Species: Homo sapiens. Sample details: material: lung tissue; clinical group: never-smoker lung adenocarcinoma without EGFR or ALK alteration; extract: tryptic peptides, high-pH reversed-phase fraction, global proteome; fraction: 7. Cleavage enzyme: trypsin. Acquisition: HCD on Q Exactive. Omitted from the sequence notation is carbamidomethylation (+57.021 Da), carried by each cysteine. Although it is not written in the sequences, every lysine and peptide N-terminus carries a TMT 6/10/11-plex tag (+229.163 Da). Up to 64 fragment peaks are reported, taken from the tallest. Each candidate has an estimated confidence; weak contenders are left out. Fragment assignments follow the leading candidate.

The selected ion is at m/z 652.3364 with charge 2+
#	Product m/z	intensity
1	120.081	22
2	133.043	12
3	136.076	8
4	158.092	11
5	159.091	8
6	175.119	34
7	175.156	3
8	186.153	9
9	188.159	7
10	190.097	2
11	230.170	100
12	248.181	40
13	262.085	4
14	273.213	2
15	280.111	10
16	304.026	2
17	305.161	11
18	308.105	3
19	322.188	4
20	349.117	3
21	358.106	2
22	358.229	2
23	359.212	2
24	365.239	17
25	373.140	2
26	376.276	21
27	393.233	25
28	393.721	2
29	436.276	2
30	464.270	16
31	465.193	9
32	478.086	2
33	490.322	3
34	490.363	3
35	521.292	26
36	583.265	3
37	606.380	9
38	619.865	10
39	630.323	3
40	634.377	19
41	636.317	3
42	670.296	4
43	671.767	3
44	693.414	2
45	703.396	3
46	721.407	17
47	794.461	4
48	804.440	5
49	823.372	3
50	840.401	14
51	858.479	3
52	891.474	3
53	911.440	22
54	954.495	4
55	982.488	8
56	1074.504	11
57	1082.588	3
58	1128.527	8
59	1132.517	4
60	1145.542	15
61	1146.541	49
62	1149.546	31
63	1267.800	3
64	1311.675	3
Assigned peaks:
y1 +R 175.119
y2 +F 322.188
y4 +TC 583.265
y5 +S 670.296
y7 +GL 840.401
y8 +A 911.440
b1 +Y 393.233
b2 +A 464.270
b3 +G 521.292
b4 +L 634.377
b5 +S 721.407
b7 +TC 982.488
y1-17 158.092
y2-17 305.161
y3-17 465.193
y7-17 823.372
b5-18 703.396
b6-18 804.440
a1 365.239
a2 436.276
a4 606.380
a5 693.414
a7 954.495
internal TC 262.085
internal CF-28 280.111
internal CF 308.105
internal STC 349.117
immonium F 120.081
immonium C(cam) 133.043
immonium Y 136.076
whole tag 230.170
Suggested sequence: YAGLSTCFR
P(correct): 99%
Close rivals: none
Chemical formula: C55[13C]4H91N14[15N]O16S
Precursor error: -0.8 ppm
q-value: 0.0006
From protein: Serine--tRNA ligase, cytoplasmic (SARS1, P49591)
Species: Homo sapiens
Residues the ladder does not order: T6-C7